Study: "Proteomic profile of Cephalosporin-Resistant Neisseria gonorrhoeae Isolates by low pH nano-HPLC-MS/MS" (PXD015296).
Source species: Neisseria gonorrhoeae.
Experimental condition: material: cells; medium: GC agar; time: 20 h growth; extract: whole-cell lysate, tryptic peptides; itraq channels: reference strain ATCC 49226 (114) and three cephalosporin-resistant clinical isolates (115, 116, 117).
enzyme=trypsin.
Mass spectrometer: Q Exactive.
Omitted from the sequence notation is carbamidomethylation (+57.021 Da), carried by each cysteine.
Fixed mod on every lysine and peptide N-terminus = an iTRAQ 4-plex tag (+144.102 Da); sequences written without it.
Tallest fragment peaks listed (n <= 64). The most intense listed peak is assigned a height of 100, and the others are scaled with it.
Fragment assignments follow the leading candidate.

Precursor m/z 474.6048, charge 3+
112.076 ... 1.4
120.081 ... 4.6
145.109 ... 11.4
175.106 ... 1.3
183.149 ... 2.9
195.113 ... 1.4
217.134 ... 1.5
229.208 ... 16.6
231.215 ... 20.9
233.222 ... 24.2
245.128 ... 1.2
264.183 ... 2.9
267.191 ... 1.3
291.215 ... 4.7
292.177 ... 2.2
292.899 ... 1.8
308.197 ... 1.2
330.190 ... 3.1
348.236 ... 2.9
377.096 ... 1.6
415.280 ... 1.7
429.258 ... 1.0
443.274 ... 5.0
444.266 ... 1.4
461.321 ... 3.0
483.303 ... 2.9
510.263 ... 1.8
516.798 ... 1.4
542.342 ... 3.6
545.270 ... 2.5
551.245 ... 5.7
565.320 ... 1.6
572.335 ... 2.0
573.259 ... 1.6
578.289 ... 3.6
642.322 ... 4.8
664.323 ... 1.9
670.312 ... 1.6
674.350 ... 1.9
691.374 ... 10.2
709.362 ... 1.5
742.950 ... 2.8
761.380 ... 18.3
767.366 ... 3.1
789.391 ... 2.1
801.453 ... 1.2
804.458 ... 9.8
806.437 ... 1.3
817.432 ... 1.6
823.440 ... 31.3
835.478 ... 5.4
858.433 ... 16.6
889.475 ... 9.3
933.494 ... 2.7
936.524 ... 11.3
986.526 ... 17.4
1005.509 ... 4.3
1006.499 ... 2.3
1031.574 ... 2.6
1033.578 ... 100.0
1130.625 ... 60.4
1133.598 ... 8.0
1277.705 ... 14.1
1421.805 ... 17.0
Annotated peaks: 291.215 is y1; 348.236 is y2; 461.321 is y3; 823.440 is y6; 936.524 is y7; 1033.578 is y8; 1130.625 is y9; 292.177 is b1; 709.362 is y5-NH3; 264.183 is a1; 1421.805 is precursor; 195.113 is internal PP; 308.197 is internal PPL; 120.081 is imm. F; 145.109 is whole tag
Best hit: FPPLPNELGK, carrying a sodium ion in place of a proton (+21.982 Da) at an undetermined site, probability 90%
Source protein: Probable Fe(2+)-trafficking protein (NGO_2083, Q5F553)
Position in protein: 19-28
Measured neutral mass: 1420.793 Da